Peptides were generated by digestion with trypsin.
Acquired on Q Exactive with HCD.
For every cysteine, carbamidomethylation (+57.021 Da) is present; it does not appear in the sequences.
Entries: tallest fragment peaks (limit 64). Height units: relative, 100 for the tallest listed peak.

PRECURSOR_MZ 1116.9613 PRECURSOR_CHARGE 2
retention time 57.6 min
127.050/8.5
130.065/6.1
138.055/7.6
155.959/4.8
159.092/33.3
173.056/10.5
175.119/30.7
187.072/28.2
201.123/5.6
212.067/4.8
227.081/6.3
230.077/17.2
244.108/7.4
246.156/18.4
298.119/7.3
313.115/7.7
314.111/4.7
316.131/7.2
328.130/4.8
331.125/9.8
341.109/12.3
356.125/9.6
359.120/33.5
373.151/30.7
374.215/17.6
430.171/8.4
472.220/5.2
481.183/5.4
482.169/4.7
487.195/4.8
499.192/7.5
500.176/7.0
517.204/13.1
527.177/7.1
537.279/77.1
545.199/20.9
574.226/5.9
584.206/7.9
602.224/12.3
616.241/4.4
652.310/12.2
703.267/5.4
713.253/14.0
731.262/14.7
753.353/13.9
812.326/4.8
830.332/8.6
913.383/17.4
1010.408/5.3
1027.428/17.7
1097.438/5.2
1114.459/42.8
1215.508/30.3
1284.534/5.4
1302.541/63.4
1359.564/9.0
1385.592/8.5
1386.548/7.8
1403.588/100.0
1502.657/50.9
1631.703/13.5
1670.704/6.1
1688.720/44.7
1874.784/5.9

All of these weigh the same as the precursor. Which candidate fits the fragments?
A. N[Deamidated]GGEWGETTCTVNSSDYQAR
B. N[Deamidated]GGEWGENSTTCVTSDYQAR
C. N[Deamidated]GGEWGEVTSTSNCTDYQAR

C.

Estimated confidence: 0.99
Peak annotations: 175.119: y(1), 246.156: y(2), 374.215: y(3), 537.279: y(4), 652.310: y(5), 753.353: y(6), 913.383: y(7), 1027.428: y(8), 1114.459: y(9), 1215.508: y(10), 1302.541: y(11), 1403.588: y(12), 1502.657: y(13), 1631.703: y(14), 1688.720: y(15), 1874.784: y(16), 173.056: b(2), 230.077: b(3), 359.120: b(4), 545.199: b(5), 602.224: b(6), 731.262: b(7), 830.332: b(8), 1010.408: y(8)-NH3, 1097.438: y(9)-NH3, 1284.534: y(11)-H2O, 1670.704: y(15)-H2O, 212.067: b(3)-H2O, 341.109: b(4)-H2O, 584.206: b(6)-H2O, 713.253: b(7)-H2O, 812.326: b(8)-H2O, 331.125: a(4), 517.204: a(5), 574.226: a(6), 703.267: a(7), 187.072: internal-GE, 201.123: internal-VT, 244.108: internal-WG, 298.119: internal-EW-H2O, 316.131: internal-EW, 373.151: internal-GEW, 430.171: internal-GGEW, 472.220: internal-WGEV, 159.092: imm. W